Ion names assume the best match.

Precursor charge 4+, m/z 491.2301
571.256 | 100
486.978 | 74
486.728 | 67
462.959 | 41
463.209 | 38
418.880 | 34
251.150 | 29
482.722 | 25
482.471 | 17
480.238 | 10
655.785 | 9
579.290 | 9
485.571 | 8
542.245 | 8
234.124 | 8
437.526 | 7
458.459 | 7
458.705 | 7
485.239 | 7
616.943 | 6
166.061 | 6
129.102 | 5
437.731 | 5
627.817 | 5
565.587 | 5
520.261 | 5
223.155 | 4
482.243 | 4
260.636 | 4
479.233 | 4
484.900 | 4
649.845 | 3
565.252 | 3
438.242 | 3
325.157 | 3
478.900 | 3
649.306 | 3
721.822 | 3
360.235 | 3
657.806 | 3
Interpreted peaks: 571.256: y14+++ | 486.978: p-NH3++++ | 486.728: p-H2O++++ | 462.959: y15++++ | 463.209: y15++++ 13C | 251.150: b2 | 655.785: y10++ | 542.245: y13+++ | 437.526: y10+++ | 616.943: y15+++ | 520.261: y4 | 223.155: a2 | 260.636: y4++ | 325.157: y5++ | 649.306: y5 | 721.822: b12++ | 360.235: y3
Top candidate: LHSGEKPFQC(cam)EEC(cam)GKR
Probability correct: 90%
Also possible: none
Mods: carbamidomethylation on C10 and carbamidomethylation on C13; Calculated mass: 1960.8884 Da; Precursor error: +1.5 ppm; Intensity explained: 69%; Observed mass: 1960.891 Da

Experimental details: Fragmented by HCD. Material: synthetic peptides.